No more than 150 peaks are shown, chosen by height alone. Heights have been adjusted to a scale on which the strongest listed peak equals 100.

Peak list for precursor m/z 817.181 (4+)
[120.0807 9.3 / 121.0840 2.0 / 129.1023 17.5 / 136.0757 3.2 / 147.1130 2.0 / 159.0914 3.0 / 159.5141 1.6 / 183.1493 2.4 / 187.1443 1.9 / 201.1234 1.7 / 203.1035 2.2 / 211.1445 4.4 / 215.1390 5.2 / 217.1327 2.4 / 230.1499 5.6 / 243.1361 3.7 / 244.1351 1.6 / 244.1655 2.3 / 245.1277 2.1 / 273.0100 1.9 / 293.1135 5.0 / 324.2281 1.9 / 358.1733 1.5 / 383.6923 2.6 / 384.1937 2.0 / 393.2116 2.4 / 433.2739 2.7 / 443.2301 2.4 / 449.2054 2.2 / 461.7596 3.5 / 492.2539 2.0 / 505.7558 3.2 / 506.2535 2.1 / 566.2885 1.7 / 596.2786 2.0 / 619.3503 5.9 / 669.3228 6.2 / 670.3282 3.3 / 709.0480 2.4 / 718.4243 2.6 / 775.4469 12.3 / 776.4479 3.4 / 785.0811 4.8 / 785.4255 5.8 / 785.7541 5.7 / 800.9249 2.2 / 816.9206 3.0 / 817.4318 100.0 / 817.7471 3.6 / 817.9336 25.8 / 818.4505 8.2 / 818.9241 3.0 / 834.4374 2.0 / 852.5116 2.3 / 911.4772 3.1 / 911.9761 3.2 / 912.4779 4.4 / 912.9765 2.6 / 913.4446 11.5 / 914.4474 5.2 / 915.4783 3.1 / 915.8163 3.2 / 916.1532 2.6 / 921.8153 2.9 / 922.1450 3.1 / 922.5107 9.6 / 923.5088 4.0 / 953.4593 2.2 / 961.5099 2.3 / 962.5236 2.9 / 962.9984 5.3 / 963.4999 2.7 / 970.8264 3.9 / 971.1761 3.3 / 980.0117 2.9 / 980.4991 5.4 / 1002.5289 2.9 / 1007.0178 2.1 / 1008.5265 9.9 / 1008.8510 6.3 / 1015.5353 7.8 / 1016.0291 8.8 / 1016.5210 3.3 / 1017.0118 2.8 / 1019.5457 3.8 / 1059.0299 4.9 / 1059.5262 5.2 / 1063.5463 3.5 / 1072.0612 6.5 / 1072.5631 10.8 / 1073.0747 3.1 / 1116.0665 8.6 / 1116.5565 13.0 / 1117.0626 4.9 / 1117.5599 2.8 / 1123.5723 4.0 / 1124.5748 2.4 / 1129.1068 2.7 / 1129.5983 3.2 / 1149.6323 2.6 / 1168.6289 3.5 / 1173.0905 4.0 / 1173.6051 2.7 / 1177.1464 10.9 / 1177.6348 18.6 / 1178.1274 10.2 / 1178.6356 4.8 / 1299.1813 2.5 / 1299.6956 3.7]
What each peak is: 147.1130: y1 +K; 433.2739: y4 +GTK; 619.3503: y5 +W; 718.4243: y6 +V; 775.4469: y7 +G; 922.5107: y8 +F; 461.7596: y8^2; 1149.6323: y10 +NI; 980.0117: y17^2; 1015.5353: y18^2 +A; 1072.0612: y19^2 +L; 1177.1464: y21^2 +PL; 785.0811: y21^3; 1299.1813: y23^2 +PF; 915.4783: y24^3 +F; 230.1499: b2 +TK; 393.2116: b3 +Y; 669.3228: b5 +EF; 383.6923: b6^2 +P; 913.4446: b7 +F; 505.7558: b8^2 +P; 1123.5723: b9 +L; 1059.0299: b18^2; 1116.0665: b19^2 +N; 129.1023: y1-H2O; 1007.0178: y18-NH3^2; 1063.5463: y19-NH3^2; 1168.6289: y21-NH3^2; 183.1493: internal-PL-CO; 201.1234: internal-TV; 211.1445: internal-PL; 217.1327: internal-FP-CO; 245.1277: internal-FP; 293.1135: internal-YE; 324.2281: internal-PLL; 120.0807: imm(F); 136.0757: imm(Y); 159.0914: imm(W); 121.0840: imm(F) M+1; 384.1937: b6^2 M+1; 506.2535: b8^2 M+1; 670.3282: b5 M+1; 776.4479: y7 M+1; 914.4474: b7 M+1; 915.8163: y24^3 M+1; 916.1532: y24^3 M+2; 923.5088: y8 M+1; 1016.0291: y18^2 M+1; 1059.5262: b18^2 M+1; 1072.5631: y19^2 M+1; 1124.5748: b9 M+1
Call: TKYEFPFPLLADEDHTVLNIFGVWGTKK (almost certain, 99%)
PTMs: none; Chemical formula: C156H229N35O42; Monoisotopic mass: 3264.6859 Da; Explained intensity: 42%; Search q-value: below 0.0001; Neutral mass: 3264.695 Da

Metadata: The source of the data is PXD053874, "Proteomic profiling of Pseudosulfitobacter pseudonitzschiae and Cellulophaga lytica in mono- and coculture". Organisms in this study: Cellulophaga lytica and Pseudosulfitobacter pseudonitzschiae. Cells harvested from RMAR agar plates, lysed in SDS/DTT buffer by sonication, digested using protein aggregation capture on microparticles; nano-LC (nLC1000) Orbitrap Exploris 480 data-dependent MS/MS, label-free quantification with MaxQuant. Conditions of this sample: material: cells from agar colonies; medium: RMAR agar (1.2% agar). Proteolysis: trypsin. Fragmentation was carried out by HCD, with Orbitrap Exploris 480 as the instrument.